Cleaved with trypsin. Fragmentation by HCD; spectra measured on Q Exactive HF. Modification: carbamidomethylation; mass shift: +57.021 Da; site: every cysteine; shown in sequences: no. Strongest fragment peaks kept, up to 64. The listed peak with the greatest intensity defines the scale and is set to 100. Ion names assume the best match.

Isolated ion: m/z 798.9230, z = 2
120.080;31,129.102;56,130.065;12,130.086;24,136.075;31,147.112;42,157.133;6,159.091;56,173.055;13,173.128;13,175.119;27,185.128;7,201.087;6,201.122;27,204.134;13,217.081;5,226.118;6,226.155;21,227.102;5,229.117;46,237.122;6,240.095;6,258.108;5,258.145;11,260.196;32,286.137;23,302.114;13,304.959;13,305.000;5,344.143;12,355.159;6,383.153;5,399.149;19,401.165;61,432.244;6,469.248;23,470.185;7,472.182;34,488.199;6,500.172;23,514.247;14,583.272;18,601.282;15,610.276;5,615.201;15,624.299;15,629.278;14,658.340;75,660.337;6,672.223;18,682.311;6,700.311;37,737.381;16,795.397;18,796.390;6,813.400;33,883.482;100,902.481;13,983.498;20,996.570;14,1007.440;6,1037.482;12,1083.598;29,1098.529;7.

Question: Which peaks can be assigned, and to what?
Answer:
m/z 129.102: y(1)-H2O
m/z 130.086: y(1)-NH3
m/z 147.112: y(1)
m/z 173.055: b(2)
m/z 258.145: a(3)
m/z 260.196: y(2)
m/z 286.137: b(3)
m/z 344.143: internal-DLD
m/z 383.153: b(4)-H2O
m/z 399.149: internal-PEGD
m/z 401.165: b(4)
m/z 432.244: y(4)
m/z 514.247: b(5)
m/z 583.272: b(6)-H2O
m/z 601.282: b(6)
m/z 624.299: internal-PKPEGD
m/z 658.340: y(6)
m/z 883.482: y(8)
m/z 996.570: y(9)
m/z 1083.598: y(10)

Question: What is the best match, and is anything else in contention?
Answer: GDLDISIPKPEGDLK (confidence 0.99)

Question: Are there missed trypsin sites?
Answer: No missed sites.

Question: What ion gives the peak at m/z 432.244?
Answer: The identity of the m/z 432.244 peak is y(4): the last 4 residues (GDLK), charge 1+.

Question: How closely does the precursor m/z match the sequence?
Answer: Compared with the calculated m/z (798.9276), the error amounts to -5.8 ppm.